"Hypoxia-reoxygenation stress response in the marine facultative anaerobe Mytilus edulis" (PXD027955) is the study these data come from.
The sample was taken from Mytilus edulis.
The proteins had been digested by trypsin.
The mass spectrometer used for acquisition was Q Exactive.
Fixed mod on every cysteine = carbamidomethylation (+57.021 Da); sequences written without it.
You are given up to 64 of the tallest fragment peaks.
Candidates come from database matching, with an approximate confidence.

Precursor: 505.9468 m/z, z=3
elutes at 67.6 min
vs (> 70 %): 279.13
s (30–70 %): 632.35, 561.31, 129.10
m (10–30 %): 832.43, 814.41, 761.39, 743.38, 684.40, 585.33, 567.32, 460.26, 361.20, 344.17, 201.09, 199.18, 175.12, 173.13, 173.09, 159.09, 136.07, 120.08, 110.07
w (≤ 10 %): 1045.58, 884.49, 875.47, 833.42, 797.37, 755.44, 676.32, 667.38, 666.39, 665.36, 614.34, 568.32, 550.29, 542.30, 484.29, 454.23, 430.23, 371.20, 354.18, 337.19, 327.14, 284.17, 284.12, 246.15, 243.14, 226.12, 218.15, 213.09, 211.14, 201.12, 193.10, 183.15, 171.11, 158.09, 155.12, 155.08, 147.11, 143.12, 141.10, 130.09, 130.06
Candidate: KNQLTVAEATVWR (very strong)
Calculated monoisotopic mass: 1514.8205 Da
Error: -1.3 ppm
Intensity explained: 56%
Bonds covered: 11 of 12
Protein: Potassium channel subfamily K member 9,Potassium channel subfamily K member 10,Potassium channel subfamily K member 16 (MEDL_19329, A0A8S3RDV3)
Position in protein: 282-294
Species: Mytilus edulis
Measured neutral mass: 1514.819 Da
Order taken from the database: K1-N2
Annotation: 632.35: y5, 561.31: y4, 361.20: y2, 761.39: y6, 175.12: y1, 460.26: y3, 832.43: y7, 567.32: b5-H2O, 684.40: b6, 585.33: b5, 743.38: y6-H2O, 159.09: Imm-W, 344.17: y2-NH3, 173.09: internal-AT, 201.09: internal-AE, 814.41: y7-H2O, 173.13: internal-TV-CO, 284.17: b5-H2O²⁺, 755.44: b7, 371.20: b3, 666.39: b6-H2O, 484.29: b4, 667.38: b6-NH3, 201.12: internal-TV, 226.12: b2-NH3, 155.08: internal-AT-H2O, 243.14: b2, 354.18: b3-NH3, 158.09: y1-NH3, 171.11: internal-VA, 884.49: b8, 143.12: internal-VA-CO